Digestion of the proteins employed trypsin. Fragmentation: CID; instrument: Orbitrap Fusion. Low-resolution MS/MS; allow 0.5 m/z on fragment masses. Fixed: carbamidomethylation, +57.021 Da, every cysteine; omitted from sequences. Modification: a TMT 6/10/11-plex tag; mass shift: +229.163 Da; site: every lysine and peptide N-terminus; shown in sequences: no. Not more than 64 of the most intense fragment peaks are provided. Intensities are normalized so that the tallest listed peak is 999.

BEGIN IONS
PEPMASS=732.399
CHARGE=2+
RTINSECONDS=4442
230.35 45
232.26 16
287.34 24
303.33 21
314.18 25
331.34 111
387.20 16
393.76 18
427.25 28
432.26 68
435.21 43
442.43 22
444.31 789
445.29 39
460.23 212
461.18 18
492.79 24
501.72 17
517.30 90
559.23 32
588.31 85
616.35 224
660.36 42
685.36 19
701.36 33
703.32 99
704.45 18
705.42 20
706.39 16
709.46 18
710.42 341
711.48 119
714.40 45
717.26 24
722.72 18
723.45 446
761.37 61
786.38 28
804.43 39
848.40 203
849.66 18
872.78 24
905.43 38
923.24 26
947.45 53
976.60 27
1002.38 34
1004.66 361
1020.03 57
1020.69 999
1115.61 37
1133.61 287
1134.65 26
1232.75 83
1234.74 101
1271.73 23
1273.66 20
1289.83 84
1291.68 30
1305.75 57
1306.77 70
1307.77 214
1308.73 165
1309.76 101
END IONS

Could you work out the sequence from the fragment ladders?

Charge 2+ and m/z 732.399 put the neutral mass of the precursor at 1462.783 Da.

y series | from C-terminus | start H2O + H+ (19.018):
y? 444.31: +425.29 = unidentified residues
y? 559.23: +114.92 = D
y? 660.36: +101.13 = T
y? 761.37: +101.01 = T
y? 848.40: +87.03 = S
y? 947.45: +99.05 = V
y? 1004.66: +57.21 = G
From the last y ion to the whole peptide (MH+): 459.13 = possibly D + D, or E + T, or M + V, after taking off the terminal +229.16

b-ion ladder, read starting at the N-terminus, from a single proton (1.007):
b2 460.23: +459.22 = possibly D + D, or E + T, or M + V, after taking off the terminal +229.16
b3 517.30: +57.07 = G
b4 616.35: +99.05 = V
b5 703.32: +86.97 = S
b6 804.43: +101.11 = T
b7 905.43: +101.00 = T
b8 1020.69: +115.26 = D
b10 1232.75: +212.06 = possibly D + P, or L/I + V
b11 1289.83: +57.08 = G
Remaining mass between the last b ion and MH+ - H2O: 155.95 = R

Together the steps give [459.22 Da]GVSTTD[212.06 Da]GR, with each open stretch written as its mass.

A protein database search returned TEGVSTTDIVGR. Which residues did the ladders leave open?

Gap 459.22 -> [TMT6plex]-TE (459.253)
Gap 212.06 -> IV (212.152)
Its calculated mass is 1462.783 Da, and the precursor gives 1462.783.

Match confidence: 99%
Assignments: {"b8": 1020.69, "y4": 444.31, "parent-H2O++": 723.45, "y10": 1004.66, "y11 or b9": 1133.61, "b4": 616.35, "b2": 460.23, "y8": 848.40, "y3 or b1": 331.34, "b5": 703.32, "b3": 517.30, "a4": 588.31, "b11": 1289.83, "b10": 1232.75, "a2": 432.26, "y7": 761.37, "y9": 947.45, "y6": 660.36, "y4 M+1": 445.29, "b6": 804.43, "b7": 905.43, "b8-H2O": 1002.38, "y5": 559.23, "b6-H2O": 786.38, "y4-NH3": 427.25, "y3-NH3": 314.18, "b11-H2O": 1271.73, "b2-H2O": 442.43, "a1": 303.33, "b5-H2O": 685.36, "b5 M+1": 704.45, "b2 M+1": 461.18}